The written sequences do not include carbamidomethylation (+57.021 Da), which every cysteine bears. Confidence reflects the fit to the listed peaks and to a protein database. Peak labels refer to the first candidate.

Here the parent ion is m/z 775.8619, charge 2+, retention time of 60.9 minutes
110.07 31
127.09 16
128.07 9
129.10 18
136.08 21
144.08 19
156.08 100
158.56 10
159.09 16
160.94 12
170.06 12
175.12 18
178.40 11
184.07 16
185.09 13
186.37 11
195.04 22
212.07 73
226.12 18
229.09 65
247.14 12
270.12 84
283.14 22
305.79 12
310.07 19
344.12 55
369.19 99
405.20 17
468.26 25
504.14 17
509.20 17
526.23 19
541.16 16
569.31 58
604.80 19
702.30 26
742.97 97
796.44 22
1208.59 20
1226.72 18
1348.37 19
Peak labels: y1 +H = 156.08, y3 +GG = 270.12, y4 +V = 369.19, y5 +V = 468.26, y6 +T = 569.31, y8 +NI = 796.44, b2 +NN = 229.09, b3 +D = 344.12, b2-NH3 = 212.07, internal-PAN = 283.14, internal-PANEN = 526.23, imm(H) = 110.07
Peptide call: NNDPANENITVVGGH
Conf.: 0.99
Alternative assignments: none
Molecular formula: C63H99N21O25; Share of listed intensity explained: 54%; Neutral mass: 1549.709 Da; Peptide ends: one end was not made by the enzyme; Residues whose order the peaks leave open: P4-E7, N8-I9

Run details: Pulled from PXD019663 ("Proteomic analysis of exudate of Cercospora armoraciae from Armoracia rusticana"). Organism of origin: Cercospora armoraciae. This study characterises the proteins in droplet exudate produced by the horseradish leaf spot pathogen Cercospora armoraciae grown on potato dextrose agar, to explore the exudate's possible role in virulence. A single pooled exudate sample was analysed by shotgun proteomics, with no comparison groups. Enzymatic digestion was performed using trypsin. Note that the instrument was Orbitrap Fusion Lumos.